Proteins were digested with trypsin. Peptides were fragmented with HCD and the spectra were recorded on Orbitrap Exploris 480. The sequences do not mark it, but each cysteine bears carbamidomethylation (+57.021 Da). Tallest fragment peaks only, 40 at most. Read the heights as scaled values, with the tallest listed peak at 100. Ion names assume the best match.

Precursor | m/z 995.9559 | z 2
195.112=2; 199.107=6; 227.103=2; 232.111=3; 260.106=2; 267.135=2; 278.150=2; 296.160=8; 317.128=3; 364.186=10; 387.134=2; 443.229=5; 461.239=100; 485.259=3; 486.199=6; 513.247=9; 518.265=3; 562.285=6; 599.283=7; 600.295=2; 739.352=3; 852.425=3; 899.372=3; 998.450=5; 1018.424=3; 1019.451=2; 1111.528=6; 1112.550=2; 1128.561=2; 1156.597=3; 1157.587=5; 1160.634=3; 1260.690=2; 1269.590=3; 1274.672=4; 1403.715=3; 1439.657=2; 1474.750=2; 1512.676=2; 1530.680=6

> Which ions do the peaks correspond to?
y2 +TF (267.135) | y3 +P (364.186) | y4 +P (461.239) | y5 +T (562.285) | b2 +CV (260.106) | b3 +G (317.128) | b5 +PV (513.247) | b8 +PCE (899.372) | b9 +V (998.450) | b10 +I (1111.528) | b12 +SA (1269.590) | b14 +CT (1530.680) | y4-H2O (443.229) | b14-H2O (1512.676) | a2 (232.111) | int(PP) (195.112) | int(TP) (199.107) | int(TPP-H2O) (278.150) | int(TPP) (296.160) | int(PCE) (387.134) | int(VPCE) (486.199) | int(PCEVI) (599.283)

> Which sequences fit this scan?
#1 CVGPVPCEVISACTPPTF (very strong, 99%)

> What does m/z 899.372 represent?
m/z: 899.372 | Ion: b8 | Description: the first 8 residues (CVGPVPCE), charge 1+

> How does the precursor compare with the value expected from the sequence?
From the calculated m/z, 995.9572, an error of -1.3 ppm follows.

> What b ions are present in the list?
b2, b3, b5, b8, b9, b10, b12 and b14.

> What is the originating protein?
Aldehyde dehydrogenase-like protein (pRL120420, Q1M443, Rhizobium johnstonii), residues 165 to 182; it is shared, with other genes numbering 11.